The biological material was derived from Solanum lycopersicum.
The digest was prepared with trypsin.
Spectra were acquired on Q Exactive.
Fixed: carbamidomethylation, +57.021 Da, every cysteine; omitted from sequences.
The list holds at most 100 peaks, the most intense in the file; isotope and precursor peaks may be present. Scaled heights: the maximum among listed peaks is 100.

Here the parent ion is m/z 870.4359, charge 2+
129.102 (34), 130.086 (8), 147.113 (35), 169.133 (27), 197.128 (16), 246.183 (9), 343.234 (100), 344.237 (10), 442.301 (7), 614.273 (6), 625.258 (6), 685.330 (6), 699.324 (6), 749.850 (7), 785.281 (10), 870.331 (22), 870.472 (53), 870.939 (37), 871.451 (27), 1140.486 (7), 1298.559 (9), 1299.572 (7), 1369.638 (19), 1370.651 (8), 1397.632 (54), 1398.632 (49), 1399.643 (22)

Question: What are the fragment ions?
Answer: y1 +K (147.113), y2 +V (246.183), y3 +P (343.234), y4 +V (442.301), y12 (1369.638), y12²⁺ (685.330), y13²⁺ +E (749.850), b9 (1140.486), b10²⁺ +S (614.273), b11 +A (1298.559), b12 +V (1397.632), b12²⁺ (699.324), y1-H2O (129.102), y1-NH3 (130.086), internal VP-CO (169.133), internal VP (197.128), y3 M+1 (344.237), b11 M+1 (1299.572), y12 M+1 (1370.651), b12 M+1 (1398.632), b12 M+2 (1399.643)

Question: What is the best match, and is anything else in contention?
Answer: LKEEICHDDSAVPVK - almost certain, 99%

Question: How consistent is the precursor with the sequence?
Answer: The m/z calculates to 870.4353, so the error is +0.7 ppm.

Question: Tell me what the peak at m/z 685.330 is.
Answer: m/z 685.330 = y12²⁺; the last 12 residues (EICHDDSAVPVK), charge 2+.